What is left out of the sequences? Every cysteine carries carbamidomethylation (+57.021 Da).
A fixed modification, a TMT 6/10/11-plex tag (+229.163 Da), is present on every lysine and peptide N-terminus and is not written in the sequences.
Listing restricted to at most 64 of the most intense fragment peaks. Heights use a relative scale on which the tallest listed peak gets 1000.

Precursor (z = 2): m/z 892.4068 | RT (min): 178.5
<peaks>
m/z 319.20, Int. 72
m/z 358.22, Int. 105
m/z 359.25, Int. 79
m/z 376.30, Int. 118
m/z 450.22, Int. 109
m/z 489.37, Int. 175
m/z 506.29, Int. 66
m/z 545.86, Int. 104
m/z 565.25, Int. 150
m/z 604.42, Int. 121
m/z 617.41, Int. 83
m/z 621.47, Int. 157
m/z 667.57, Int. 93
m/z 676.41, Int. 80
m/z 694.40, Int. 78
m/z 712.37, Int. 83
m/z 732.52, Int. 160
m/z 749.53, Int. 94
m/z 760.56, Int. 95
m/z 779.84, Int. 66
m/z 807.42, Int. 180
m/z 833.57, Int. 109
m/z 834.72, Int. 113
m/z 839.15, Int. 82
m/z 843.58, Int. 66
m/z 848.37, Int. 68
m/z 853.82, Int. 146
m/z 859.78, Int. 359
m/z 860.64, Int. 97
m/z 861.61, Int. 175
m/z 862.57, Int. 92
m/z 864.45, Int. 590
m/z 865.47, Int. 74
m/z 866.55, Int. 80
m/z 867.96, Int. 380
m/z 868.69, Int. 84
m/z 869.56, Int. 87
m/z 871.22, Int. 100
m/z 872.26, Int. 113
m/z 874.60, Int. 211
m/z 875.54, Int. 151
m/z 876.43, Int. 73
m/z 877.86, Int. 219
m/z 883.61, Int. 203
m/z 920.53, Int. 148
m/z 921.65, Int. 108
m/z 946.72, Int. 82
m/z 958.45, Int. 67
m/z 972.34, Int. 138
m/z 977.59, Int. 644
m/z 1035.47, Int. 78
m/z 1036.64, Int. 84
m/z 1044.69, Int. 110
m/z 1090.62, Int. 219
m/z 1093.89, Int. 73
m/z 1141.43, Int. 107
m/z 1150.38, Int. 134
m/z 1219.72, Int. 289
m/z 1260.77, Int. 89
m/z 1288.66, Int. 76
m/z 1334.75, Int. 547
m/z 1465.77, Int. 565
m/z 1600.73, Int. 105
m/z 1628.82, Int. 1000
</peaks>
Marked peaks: 319.20 is y2 +YH, 450.22 is y3 +M, 565.25 is y4 +D, 694.40 is y5 +E, 807.42 is y6 +L, 920.53 is y7 +I, 1035.47 is y8 +D, 621.47 is b3 +DFE, 749.53 is b4 +Q, 864.45 is b5 +D, 977.59 is b6 +I, 1090.62 is b7 +L, 1219.72 is b8 +E, 1334.75 is b9 +D, 1465.77 is b10 +M, 1628.82 is b11 +Y, 676.41 is y5-H2O, 732.52 is b4-NH3, 883.61 is prec-H2O 2+, 865.47 is b5 isotope, 921.65 is y7 isotope
Top candidate: DFEQDILEDMYH
Confidence in the match: very strong, 99%
Alternative assignments: n/a
Modifications: only the fixed ones
Elemental formula: C76[13C]4H115N16[15N]O27S
Calculated mass: 1782.7974 Da
Intensity explained: 52%
Backbone bonds with an ion: 9 of 11
Organism: Homo sapiens
Termini: one end was not made by the enzyme
Order taken from the database: D1-E3

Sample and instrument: Taxonomy: Homo sapiens. Conditions of this sample: run type: fraction series; strain: Jurkat; material: cells; health: T-cell acute lymphoblastic leukemia cell line; time: 4 hours; tmt channels: vehicle (DMSO) x3, ALV1 1 µM, ALV2 1 µM; fraction: 16. Cleavage enzyme: trypsin. Acquisition details: instrument Orbitrap Fusion Lumos, fragmentation CID. MS2 resolution: low (0.5 m/z tolerance).